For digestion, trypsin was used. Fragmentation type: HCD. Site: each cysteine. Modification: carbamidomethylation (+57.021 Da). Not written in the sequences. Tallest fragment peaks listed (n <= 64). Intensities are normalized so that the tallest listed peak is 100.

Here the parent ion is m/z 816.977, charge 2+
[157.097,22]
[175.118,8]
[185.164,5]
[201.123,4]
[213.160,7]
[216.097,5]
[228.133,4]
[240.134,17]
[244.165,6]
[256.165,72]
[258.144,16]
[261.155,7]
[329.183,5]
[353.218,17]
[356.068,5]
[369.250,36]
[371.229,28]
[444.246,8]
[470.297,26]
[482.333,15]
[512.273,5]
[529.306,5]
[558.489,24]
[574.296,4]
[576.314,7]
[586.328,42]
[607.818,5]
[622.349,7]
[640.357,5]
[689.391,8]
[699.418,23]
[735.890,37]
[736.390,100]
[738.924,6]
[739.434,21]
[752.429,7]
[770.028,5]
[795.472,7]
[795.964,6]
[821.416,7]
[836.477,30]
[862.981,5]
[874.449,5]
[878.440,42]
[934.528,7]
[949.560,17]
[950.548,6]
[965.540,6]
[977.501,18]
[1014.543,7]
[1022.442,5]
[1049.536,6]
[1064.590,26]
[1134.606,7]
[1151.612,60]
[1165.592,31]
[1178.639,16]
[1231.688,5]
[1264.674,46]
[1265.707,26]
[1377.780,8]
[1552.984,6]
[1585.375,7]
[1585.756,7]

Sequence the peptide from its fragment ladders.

The neutral mass is 1631.939 Da for the 2+ precursor at m/z 816.977.

The y series goes from the C-terminus, and its starting value is water plus a proton (19.018):
y1 175.118: +156.100 = R
y(n) 529.306: +354.188 = residues not identified by this step
y(n) 586.328: +57.022 = G
y(n) 699.418: +113.090 = L/I
y(n) 836.477: +137.059 = H
y(n) 949.560: +113.083 = L/I
y(n) 1064.590: +115.030 = D
y(n) 1151.612: +87.022 = S
y(n) 1377.780: +226.168 = possibly L/I + L/I
Delta (MH+ - last y): 255.17 = a gap that could be R + V

b series, read from the N-terminus, starting from a proton (1.007):
b(n) 157.097: +156.090 = a gap that could be R, or G + V
b(n) 256.165: +99.068 = V
b(n) 369.250: +113.085 = L/I
b(n) 482.333: +113.083 = L/I
b(n) 934.528: +452.195 = residues not identified by this step

What the steps support is [156.090]VLLSDLHLG[354.188]R; they leave the rest open. Leu and Ile weigh the same, so both are written L.

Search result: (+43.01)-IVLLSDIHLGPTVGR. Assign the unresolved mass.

156.090 Da is (+43.01)-I, whose residues add up to 156.090.
354.188 Da is PTVG, whose residues add up to 354.190.
Calculated mass 1631.936 Da; observed 1631.939 Da.

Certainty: very strong
Fragment ions: 256.165 b2; 1151.612 y11; 586.328 y6; 369.250 b3; 836.477 y8; 1064.590 y10; 699.418 y7; 157.097 b1; 949.560 y9; 240.134 internal-TVG-H2O; 258.144 internal-TVG; 482.333 b4; 1377.780 y13; 689.391 y13²⁺; 175.118 y1; 934.528 b8; 1134.606 y11-NH3; 576.314 y11²⁺; 738.924 y14²⁺; 512.273 y5-NH3; 529.306 y5